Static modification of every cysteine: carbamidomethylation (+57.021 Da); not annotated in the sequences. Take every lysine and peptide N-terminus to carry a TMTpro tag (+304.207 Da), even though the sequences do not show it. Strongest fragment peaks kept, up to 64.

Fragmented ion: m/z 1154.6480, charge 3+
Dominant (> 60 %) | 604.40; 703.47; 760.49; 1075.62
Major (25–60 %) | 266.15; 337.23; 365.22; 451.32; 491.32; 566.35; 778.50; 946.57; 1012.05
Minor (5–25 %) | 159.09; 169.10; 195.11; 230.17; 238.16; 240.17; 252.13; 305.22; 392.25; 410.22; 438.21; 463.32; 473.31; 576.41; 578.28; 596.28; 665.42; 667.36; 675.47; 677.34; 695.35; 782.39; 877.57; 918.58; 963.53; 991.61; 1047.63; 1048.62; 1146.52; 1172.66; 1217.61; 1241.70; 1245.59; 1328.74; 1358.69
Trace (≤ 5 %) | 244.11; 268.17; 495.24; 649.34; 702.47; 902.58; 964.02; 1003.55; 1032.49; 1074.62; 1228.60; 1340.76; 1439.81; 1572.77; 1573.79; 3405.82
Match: SVIVGWEPPAVPPGWGTVSSYNVLVDK (99%)
PTMs: only the fixed ones; Calculated mass: 3460.8892 Da; Matched intensity: 81%; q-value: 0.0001; Precursor neutral mass: 3460.922 Da
Fragment matches:
159.09: immonium W
169.10: internal PA
195.11: internal PP
244.11: internal GW
252.13: internal PPG
266.15: internal PPA
268.17: internal PAV
305.22: intact tag
365.22: internal PPAV
392.25: b1
438.21: internal PPGW
451.32: y1
463.32: a2
473.31: b2-H2O
491.32: b2
495.24: internal PPGWG
566.35: y2
576.41: a3
596.28: internal PPGWGT
604.40: b3
665.42: y3
675.47: a4
703.47: b4
760.49: b5
778.50: y4
877.57: y5
918.58: a6
946.57: b6
963.53: y15++
991.61: y6
1012.05: y16++
1075.62: b7
1172.66: b8
1241.70: y8
1328.74: y9
1340.76: b10

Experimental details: Sample source (organism): Mus musculus. Sample details: material: medial prefrontal cortex. The protein sample was treated with trypsin for digestion. Instrument of acquisition: Orbitrap Fusion Lumos.